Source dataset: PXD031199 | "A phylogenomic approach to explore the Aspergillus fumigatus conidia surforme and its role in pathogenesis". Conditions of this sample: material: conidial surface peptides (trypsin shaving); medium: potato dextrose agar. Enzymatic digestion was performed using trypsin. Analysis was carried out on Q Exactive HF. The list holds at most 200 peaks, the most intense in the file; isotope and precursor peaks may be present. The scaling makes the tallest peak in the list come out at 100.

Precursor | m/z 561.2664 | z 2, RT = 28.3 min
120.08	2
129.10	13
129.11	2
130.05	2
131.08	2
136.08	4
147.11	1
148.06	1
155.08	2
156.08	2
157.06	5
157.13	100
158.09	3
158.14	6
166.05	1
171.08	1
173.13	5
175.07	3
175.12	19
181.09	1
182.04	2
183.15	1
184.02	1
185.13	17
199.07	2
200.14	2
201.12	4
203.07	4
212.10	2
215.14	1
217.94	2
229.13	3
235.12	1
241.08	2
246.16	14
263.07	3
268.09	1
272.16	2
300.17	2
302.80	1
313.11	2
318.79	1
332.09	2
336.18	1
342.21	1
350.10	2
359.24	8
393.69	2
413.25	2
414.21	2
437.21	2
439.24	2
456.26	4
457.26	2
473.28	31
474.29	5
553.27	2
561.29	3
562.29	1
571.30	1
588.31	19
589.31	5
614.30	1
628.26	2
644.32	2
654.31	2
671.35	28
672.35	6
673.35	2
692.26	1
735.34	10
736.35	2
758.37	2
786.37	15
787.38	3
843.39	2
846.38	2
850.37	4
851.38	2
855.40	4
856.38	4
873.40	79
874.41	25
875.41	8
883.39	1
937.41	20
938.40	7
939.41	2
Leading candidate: AISDM[Oxidation]DNLAR [very strong, 99%]
Calculated monoisotopic mass: 1120.5183 Da
Precursor error: -0.0 ppm
Bonds covered: 8 of 9
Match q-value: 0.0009
Observed mass: 1120.518 Da
Cleavage: one end was not made by the enzyme
Stretches of unproven order: A1-I2
Marked peaks: y1 = 175.12, y2 = 246.16, y3 = 359.24, y4 = 473.28, y5 = 588.31, y6 = 735.34, y7 = 850.37, y8 = 937.41, b2 = 185.13, b3 = 272.16, y1-NH3 = 158.09, y2-NH3 = 229.13, y3-NH3 = 342.21, y4-NH3 = 456.26, y6-CH4SO = 671.35, y7-CH4SO = 786.37, y8-CH4SO = 873.40, a2 = 157.13, int. IS-CO = 173.13, int. SD-CO = 175.07, int. IS = 201.12, int. SD = 203.07, int. DM[Oxidation] = 263.07, int. SDM[Oxidation]-H2O = 332.09, int. SDM[Oxidation] = 350.10, immonium R = 129.11, a2 isotope = 158.14, y4-NH3 isotope = 457.26, y4 isotope = 474.29, y5 isotope = 589.31, y6-CH4SO isotope = 672.35, y6-CH4SO 2nd isotope = 673.35, y6 isotope = 736.35, y7-CH4SO isotope = 787.38, y7 isotope = 851.38, y8-CH4SO isotope = 874.41, y8-CH4SO 2nd isotope = 875.41